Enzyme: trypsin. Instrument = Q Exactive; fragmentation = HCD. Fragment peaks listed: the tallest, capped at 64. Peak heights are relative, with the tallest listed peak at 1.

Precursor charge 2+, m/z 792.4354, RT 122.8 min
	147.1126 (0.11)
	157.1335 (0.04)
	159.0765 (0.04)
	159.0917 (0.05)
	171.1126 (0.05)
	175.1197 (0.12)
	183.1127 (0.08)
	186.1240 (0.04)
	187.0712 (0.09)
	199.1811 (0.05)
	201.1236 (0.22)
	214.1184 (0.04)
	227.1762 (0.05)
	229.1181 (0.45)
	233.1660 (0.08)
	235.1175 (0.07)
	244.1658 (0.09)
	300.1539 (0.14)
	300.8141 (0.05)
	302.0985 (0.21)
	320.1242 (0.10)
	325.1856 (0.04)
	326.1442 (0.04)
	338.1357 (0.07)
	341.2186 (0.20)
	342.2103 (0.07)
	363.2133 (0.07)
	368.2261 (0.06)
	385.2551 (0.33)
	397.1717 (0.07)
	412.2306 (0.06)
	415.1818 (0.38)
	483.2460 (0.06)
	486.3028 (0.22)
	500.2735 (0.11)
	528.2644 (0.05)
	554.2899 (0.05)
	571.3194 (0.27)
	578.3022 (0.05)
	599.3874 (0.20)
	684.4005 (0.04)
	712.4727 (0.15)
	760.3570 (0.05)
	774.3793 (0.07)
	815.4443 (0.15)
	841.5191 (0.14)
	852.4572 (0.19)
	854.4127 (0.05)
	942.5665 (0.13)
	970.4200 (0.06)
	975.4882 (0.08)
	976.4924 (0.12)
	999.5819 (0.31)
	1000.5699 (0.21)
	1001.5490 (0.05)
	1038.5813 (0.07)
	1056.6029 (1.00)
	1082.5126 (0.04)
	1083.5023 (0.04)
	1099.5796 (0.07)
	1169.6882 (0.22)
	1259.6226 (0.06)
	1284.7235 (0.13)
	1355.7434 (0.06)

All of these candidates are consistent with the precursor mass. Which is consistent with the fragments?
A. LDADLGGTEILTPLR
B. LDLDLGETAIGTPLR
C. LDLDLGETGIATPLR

A, LDADLGGTEILTPLR.

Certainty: 99%
Peak identities:
159.0765	int. GT
171.1126	int. LG
175.1197	y1+
187.0712	int. DA
199.1811	int. IL-CO
201.1236	a2+
227.1762	int. IL
229.1181	b2+
300.1539	b3+
302.0985	int. DAD
368.2261	y3-NH3+
385.2551	y3+
397.1717	b4-H2O+
415.1818	b4+
486.3028	y4+
500.2735	a5+
528.2644	b5+
599.3874	y5+
712.4727	y6+
841.5191	y7+
942.5665	y8+
999.5819	y9+
1038.5813	y10-H2O+
1056.6029	y10+
1169.6882	y11+
1284.7235	y12+
1355.7434	y13+